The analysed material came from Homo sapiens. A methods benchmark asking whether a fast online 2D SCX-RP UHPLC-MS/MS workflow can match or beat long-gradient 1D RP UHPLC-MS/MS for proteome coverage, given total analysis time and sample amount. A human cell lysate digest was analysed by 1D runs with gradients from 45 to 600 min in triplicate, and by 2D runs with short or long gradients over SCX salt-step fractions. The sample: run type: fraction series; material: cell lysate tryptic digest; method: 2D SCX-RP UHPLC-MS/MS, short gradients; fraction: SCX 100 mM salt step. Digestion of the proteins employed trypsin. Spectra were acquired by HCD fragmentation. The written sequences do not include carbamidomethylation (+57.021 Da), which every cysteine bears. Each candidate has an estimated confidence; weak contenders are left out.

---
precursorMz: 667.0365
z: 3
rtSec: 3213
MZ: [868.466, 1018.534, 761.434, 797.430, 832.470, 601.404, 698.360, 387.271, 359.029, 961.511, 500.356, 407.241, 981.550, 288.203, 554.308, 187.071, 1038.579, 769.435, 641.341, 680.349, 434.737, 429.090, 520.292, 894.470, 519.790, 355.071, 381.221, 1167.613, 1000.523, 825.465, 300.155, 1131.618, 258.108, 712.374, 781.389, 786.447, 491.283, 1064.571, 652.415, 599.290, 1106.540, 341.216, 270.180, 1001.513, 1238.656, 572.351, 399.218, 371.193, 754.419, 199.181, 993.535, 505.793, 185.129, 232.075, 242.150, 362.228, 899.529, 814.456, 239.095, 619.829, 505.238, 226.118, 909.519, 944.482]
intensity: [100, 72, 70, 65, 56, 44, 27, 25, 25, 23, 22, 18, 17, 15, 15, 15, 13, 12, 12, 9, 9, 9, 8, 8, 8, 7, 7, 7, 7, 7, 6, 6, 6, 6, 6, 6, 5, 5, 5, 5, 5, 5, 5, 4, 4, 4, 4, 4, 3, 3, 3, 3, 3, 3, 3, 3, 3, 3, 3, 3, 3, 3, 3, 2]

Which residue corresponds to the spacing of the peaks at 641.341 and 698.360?
The difference is 57.019, which corresponds to glycine (G), residue mass 57.021.

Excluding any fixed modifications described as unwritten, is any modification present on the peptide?
Yes, the peptide bears carbamylation on the N-terminus.

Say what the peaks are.
288.203 y2 +LR, 387.271 y3 +V, 500.356 y4 +I, 601.404 y5 +T, 761.434 y6 +C, 381.221 y6(2+), 832.470 y7 +A, 961.511 y8 +E, 1018.534 y9 +G, 1131.618 y10 +L, 270.180 b2 +(carb)-LI, 407.241 b3 +H, 554.308 b4 +F, 641.341 b5 +S, 698.360 b6 +G, 797.430 b7 +V, 399.218 b7(2+), 868.466 b8 +A, 434.737 b8(2+), 981.550 b9 +L, 491.283 b9(2+), 1038.579 b10 +G, 519.790 b10(2+), 1167.613 b11 +E, 1238.656 b12 +A, 619.829 b12(2+), 814.456 y7-H2O, 944.482 y8-NH3, 1000.523 y9-H2O, 1001.513 y9-NH3, 680.349 b6-H2O, 769.435 a7, 185.129 int AL, 187.071 int GE, 232.075 int AC, 242.150 int ALG, 258.108 int GEA, 300.155 int LGE, 371.193 int ALGE, 520.292 b10(2+) M+1

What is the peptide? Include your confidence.
(carb)-LIHFSGVALGEACTIVLR [99%]
Further peaks fit a co-eluting peptide: GLVAVLLYWDGK (2+, m/z 667.38): 341.216 b4, 505.238 y4, 781.389 y6, 894.470 y7, 993.535 y8, 1064.571 y9